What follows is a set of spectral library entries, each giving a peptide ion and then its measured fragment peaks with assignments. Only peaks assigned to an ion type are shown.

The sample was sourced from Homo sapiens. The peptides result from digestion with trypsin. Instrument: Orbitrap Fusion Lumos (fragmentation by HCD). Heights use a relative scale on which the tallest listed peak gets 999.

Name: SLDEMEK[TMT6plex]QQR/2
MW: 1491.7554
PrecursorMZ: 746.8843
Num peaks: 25
173.128 621 a2
175.118 393 y1
201.123 104 b2
230.169 368 whole tag
245.076 114 int. DE
303.178 91 y2
316.149 172 b3
445.194 70 b4
524.792 278 y6(2+)
580.305 90 y7-H2O(2+)
589.312 999 y7(2+)
638.313 67 y8-NH3(2+)
646.830 191 y8(2+)
703.366 68 y9(2+)
737.878 74 prec-H2O(2+)
738.375 95 prec-NH3(2+)
771.466 99 y4-NH3
788.493 79 y4
900.503 166 y5-NH3
917.530 66 y5
1062.544 95 b7
1177.601 67 y7
1190.601 74 b8
1275.610 95 y8-NH3
1292.639 184 y8
ID confidence: 99%

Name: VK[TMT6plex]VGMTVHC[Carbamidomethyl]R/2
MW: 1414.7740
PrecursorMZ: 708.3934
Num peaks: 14
110.071 555 imm. H
175.118 739 y1
230.168 943 whole tag
457.332 384 b2
658.852 457 y9(2+)
699.372 553 prec-H2O(2+)
699.871 999 prec-NH3(2+)
803.343 369 y6
845.496 863 b6
860.391 607 y7
944.562 456 b7
959.440 597 y8
1081.645 355 b8
1241.638 500 b9
ID confidence: 99%

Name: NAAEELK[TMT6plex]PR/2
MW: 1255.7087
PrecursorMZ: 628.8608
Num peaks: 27
158.092 540 a2
175.118 262 y1
186.087 466 b2
230.170 458 whole tag
240.098 102 b3-NH3
255.145 238 y2-NH3
257.124 244 b3
272.171 405 y2
371.761 378 y4(2+)
436.282 357 y5(2+)
500.803 115 y6(2+)
536.322 380 y7(2+)
571.841 515 y8(2+)
600.394 116 int. ELK[TMT6plex]
612.407 131 y3-NH3
619.856 190 prec-H2O(2+)
620.349 999 prec-NH3(2+)
725.487 109 y4-NH3
729.435 111 int. EELK[TMT6plex]
742.514 266 y4
871.552 322 y5
983.574 137 y6-NH3
985.552 249 b7
1000.600 570 y6
1054.606 127 y7-NH3
1071.638 770 y7
1142.682 98 y8
ID confidence: 99%

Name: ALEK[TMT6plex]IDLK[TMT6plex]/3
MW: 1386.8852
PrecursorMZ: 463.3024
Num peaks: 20
157.134 885 a2
185.129 257 b2
215.139 65 int. LE-CO
230.171 999 whole tag
243.135 46 int. LE
336.219 47 b4(2+)
376.277 636 y1
469.298 80 int. EK[TMT6plex]-H2O
487.309 830 int. EK[TMT6plex]
489.361 895 y2
537.869 368 y5(2+)
586.378 193 y3-H2O
593.387 124 y6-H2O(2+)
600.392 164 int. LEK[TMT6plex]
602.391 371 y6(2+)
604.388 819 y3
643.432 63 a4
671.430 221 b4
715.420 267 int. EK[TMT6plex]ID
717.470 216 y4
ID confidence: 99%